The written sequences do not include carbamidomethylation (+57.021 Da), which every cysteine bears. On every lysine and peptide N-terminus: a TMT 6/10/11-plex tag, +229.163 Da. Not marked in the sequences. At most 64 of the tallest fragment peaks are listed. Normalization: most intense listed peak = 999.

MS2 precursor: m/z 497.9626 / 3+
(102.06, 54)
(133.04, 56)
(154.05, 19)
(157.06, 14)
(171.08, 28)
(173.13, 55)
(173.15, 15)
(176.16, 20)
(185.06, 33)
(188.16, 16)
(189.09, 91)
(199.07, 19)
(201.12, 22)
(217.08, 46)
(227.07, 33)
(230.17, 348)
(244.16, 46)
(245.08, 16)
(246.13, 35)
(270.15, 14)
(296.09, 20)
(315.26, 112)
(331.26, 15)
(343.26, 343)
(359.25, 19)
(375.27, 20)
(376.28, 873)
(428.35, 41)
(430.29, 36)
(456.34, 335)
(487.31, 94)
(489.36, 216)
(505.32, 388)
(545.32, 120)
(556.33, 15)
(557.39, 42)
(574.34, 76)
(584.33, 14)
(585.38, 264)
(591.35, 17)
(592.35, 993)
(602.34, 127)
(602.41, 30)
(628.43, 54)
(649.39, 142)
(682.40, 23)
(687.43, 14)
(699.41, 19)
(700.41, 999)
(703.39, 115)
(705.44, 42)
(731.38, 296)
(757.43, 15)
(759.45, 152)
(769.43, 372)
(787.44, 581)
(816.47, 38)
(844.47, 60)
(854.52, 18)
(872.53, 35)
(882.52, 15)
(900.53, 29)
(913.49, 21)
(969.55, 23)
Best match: LIEDSLSEK, confident, 99%
PTMs: only the fixed ones
Calculated mass: 1490.8598 Da
Precursor mass error: +4.2 ppm
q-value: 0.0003
Measured neutral mass: 1490.866 Da
Stretches of unproven order: none
Fragment matches: b4 at 700.41 | y3 at 592.35 | y1 at 376.28 | b5 at 787.44 | y2 at 505.32 | b5-H2O at 769.43 | whole tag at 230.17 | b1 at 343.26 | b2 at 456.34 | b3 at 585.38 | a5 at 759.45 | a1 at 315.26 | y2-H2O at 487.31 | SE-CO internal at 189.09 | y3-H2O at 574.34 | SL-CO internal at 173.13 | E immonium at 102.06 | y2-H2O++ at 244.16 | SE internal at 217.08 | y4 at 705.44 | a3 at 557.39 | a2 at 428.35 | a6 at 872.53 | ED-H2O internal at 227.07 | b6 at 900.53 | b4-H2O at 682.40 | b7-H2O at 969.55 | SL internal at 201.12 | SE-H2O internal at 199.07 | y1-NH3 at 359.25 | ED internal at 245.08 | b6-H2O at 882.52 | y4-H2O at 687.43

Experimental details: Organism(s): Desulfitobacterium hafniense DCB-2. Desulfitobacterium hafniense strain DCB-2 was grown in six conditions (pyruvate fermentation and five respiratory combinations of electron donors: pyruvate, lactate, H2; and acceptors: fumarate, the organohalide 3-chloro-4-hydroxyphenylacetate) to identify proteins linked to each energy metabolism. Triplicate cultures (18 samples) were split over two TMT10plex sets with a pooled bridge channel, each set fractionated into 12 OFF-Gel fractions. Experimental condition: strain: DCB-2; material: cells; extract: OFF-Gel peptide fraction; fraction: 01. Digested with trypsin. Mass spectrometer Orbitrap Fusion Lumos, fragmentation HCD.